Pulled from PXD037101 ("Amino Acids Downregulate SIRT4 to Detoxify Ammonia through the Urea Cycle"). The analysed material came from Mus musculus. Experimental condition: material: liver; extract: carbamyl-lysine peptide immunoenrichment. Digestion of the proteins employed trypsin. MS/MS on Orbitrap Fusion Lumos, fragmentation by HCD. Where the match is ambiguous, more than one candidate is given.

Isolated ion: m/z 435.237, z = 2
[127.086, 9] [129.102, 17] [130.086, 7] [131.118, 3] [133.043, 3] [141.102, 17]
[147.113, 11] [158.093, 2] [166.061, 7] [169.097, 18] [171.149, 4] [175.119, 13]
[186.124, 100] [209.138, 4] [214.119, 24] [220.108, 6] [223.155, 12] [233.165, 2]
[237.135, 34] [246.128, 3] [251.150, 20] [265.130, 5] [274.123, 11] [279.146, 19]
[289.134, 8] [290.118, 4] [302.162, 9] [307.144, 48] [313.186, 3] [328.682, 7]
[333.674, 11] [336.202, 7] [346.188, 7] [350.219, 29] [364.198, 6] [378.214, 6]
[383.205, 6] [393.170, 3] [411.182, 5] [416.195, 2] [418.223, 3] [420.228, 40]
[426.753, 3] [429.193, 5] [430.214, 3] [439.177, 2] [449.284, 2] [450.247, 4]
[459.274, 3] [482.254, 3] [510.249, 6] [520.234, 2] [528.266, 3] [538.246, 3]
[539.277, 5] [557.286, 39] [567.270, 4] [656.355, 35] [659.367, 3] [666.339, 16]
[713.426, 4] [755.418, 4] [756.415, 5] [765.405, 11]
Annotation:
a2 186.124
y2 307.144
y3 420.228
y4 557.286
y5 656.355
int(VH) 237.135
int(VHL) 350.219
b2 214.119
int(HL) 251.150
y4++ 279.146
y1-H2O 129.102
int(HL-CO) 223.155
int(LC(+57.02)) 274.123
y1 147.113
y2-H2O 289.134
y1-NH3 130.086
int(VVH) 336.202
y5++ 328.682
int(VHLC(+57.02)) 510.249
y6++ 378.214
int(HLC(+57.02)) 411.182
y4-H2O 539.277
b4 450.247
int(VH-CO) 209.138
y6 755.418
y2-NH3 290.118
imm(C(cam)) 133.043
b3 313.186
int(LC(+57.02)-CO) 246.128
int(VVHL) 449.284
First choice: NVVHLC(+57.02)K (almost certain, 99%)
Intensity explained: 72%
Backbone bonds with an ion: 6 of 6
From protein: Threonine synthase-like 2 (Thnsl2, Q80W22)
Protein positions: 88-94
Organism: Mus musculus
Neutral mass: 868.459 Da
Residues whose order the peaks leave open: none